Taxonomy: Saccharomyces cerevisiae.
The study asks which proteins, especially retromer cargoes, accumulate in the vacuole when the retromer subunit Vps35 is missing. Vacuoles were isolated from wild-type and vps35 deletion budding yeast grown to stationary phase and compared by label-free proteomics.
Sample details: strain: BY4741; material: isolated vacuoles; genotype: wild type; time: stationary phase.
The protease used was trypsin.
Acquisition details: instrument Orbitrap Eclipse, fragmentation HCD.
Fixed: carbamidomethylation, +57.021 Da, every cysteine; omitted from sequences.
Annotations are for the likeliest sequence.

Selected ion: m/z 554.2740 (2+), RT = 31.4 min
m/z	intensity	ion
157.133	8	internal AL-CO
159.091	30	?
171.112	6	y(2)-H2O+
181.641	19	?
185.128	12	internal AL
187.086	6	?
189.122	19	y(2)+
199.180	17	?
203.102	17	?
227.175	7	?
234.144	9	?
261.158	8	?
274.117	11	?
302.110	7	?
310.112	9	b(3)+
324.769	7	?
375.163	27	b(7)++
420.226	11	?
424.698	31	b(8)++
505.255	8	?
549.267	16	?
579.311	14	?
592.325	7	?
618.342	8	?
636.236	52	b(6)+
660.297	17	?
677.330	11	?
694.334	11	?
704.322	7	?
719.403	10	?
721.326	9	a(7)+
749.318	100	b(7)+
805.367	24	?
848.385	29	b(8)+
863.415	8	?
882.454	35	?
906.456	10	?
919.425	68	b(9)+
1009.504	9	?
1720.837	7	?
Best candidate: HGDPDNIVALG, firm
Molecular formula: C47H74N14O17; Share of listed intensity explained: 51%; Bond coverage: 5 of 10; Source protein: Aminopeptidase Y (APE3, P37302); Position in protein: 302-312; Protein's organism: Saccharomyces cerevisiae; Measured neutral mass: 1106.533 Da; Order not fixed by the main ion series: H1-D3, P4-N6, L10-G11